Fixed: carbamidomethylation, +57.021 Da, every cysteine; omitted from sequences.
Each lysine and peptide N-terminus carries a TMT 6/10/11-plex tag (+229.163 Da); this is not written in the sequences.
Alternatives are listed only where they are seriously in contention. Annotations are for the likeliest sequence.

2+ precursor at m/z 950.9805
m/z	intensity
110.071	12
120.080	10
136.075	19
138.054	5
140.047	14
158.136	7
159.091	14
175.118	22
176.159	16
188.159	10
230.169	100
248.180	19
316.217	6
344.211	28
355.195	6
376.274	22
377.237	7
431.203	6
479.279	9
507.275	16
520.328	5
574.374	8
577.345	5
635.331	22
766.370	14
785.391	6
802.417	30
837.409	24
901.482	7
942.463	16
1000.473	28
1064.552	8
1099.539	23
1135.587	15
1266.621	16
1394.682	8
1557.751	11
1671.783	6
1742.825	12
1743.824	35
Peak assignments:
175.12: y1 +R
802.42: y7
901.48: y8 +V
1064.55: y9 +Y
1135.59: y10 +A
1266.62: y11 +M
1394.68: y12 +Q
1557.75: y13 +Y
344.21: b1 +N
507.28: b2 +Y
635.33: b3 +Q
766.37: b4 +M
837.41: b5 +A
1000.47: b6 +Y
1099.54: b7 +V
431.20: y3-17
785.39: y7-17
316.22: a1
479.28: a2
942.46: p-17(2+)
355.20: internal-PSGL
136.08: Imm-Y
159.09: Imm-W
230.17: intact tag
First choice: NYQMAYVPSGLWSR (0.99)
Modified residues: only the fixed ones | Molecular formula: C84[13C]4H130N21[15N]O23S | Calculated mass: 1899.9504 Da | Precursor error: -2.1 ppm | Explained intensity: 70% | Backbone bonds with an ion: 8 of 13 | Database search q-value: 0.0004 | Species: Nematostella vectensis

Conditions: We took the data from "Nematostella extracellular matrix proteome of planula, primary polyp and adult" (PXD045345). The analysed material came from Nematostella vectensis. The sample: material: decellularized mesoglea (extracellular matrix). The proteins had been digested by trypsin. Mass spectrometer: Q Exactive.